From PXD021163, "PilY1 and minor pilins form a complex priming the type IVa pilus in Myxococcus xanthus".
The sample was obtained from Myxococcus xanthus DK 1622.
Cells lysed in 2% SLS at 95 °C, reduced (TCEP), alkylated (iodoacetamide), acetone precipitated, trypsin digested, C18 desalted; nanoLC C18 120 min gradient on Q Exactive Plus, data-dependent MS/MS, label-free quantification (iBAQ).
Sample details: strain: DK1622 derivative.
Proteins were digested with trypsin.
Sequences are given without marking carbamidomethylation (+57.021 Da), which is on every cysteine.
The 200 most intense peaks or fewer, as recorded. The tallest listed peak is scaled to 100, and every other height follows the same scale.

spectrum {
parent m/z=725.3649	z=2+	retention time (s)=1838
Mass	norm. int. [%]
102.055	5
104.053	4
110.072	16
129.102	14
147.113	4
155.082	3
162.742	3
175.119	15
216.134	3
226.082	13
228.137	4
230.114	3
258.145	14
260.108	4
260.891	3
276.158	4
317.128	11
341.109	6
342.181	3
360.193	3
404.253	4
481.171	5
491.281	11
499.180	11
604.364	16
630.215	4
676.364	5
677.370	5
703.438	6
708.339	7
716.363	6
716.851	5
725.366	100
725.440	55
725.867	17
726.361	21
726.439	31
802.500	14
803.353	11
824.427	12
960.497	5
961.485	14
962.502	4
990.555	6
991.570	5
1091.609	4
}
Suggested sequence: ENDTGMVVLSKEK
Reliability: 99%
Molecular formula: C60H104N16O23S
Explained intensity: 52%
Bond coverage: 9 of 12
Source protein: Small ribosomal subunit protein bS1 (rpsA, Q1D5U8)
Observed mass: 1448.715 Da
Fragment annotation: 725.366 (precursor^2), 725.867 (precursor^2 isotope), 604.364 (y5), 802.500 (y7), 129.102 (y1-H2O), 258.145 (y2-H2O), 226.082 (b2-H2O), 491.281 (y4), 499.180 (b5-H2O), 990.555 (y9), 341.109 (b3-H2O), 703.438 (y6), 716.363 (precursor-H2O^2), 102.055 (a1), 716.851 (precursor-NH3^2), 276.158 (y2), 104.053 (Imm-M), 404.253 (y3), 1091.609 (y10), 630.215 (b6-H2O), 147.113 (y1), 216.134 (int(SK))